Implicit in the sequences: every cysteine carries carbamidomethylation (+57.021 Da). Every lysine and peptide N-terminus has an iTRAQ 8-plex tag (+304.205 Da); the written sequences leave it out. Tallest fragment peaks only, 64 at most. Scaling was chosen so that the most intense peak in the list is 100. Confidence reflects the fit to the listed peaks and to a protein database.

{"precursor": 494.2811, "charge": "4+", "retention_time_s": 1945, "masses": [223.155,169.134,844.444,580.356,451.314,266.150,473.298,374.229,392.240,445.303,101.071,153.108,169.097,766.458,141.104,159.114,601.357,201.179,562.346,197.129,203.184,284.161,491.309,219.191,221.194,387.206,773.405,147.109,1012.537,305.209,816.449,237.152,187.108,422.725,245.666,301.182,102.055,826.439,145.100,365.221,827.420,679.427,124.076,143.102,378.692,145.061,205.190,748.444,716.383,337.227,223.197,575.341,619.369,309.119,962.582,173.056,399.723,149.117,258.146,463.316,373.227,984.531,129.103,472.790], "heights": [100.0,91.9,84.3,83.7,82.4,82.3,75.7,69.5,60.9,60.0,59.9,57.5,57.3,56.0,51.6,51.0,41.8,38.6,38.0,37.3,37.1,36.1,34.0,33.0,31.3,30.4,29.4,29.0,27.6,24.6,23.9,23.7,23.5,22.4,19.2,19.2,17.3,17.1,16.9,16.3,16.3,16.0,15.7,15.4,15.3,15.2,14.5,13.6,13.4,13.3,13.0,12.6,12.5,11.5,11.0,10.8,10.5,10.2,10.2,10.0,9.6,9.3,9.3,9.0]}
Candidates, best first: {"SVQN(-17.03)GAPAPVSVEK": "70%"}
Precursor neutral mass: 1973.095 Da
Explained peaks: 101.07 (Q immonium) | 102.06 (E immonium) | 266.15 (internal PAP) | 284.16 (internal PVS) | 305.21 (whole tag) | 392.24 (b1+) | 451.31 (y1+) | 463.32 (a2+) | 472.79 (y6-H2O++) | 473.30 (b2-H2O+) | 491.31 (b2+) | 562.35 (y2-H2O+) | 580.36 (y2+) | 601.36 (y9++) | 619.37 (b3+) | 679.43 (y3+) | 716.38 (b4+) | 748.44 (y4-H2O+) | 766.46 (y4+) | 773.41 (b5+) | 816.45 (a6+) | 826.44 (b6-H2O+) | 827.42 (b6-NH3+) | 844.44 (b6+) | 962.58 (y6+) | 984.53 (a8+) | 1012.54 (b8+)

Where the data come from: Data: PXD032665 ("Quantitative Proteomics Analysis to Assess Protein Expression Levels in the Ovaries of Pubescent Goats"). Taxon: Capra hircus. Sample details: strain: Anhui white goat; material: ovary; itraq mix: prepubertal and pubertal ovaries. Proteins were cut into peptides with trypsin. Data acquired on Q Exactive HF.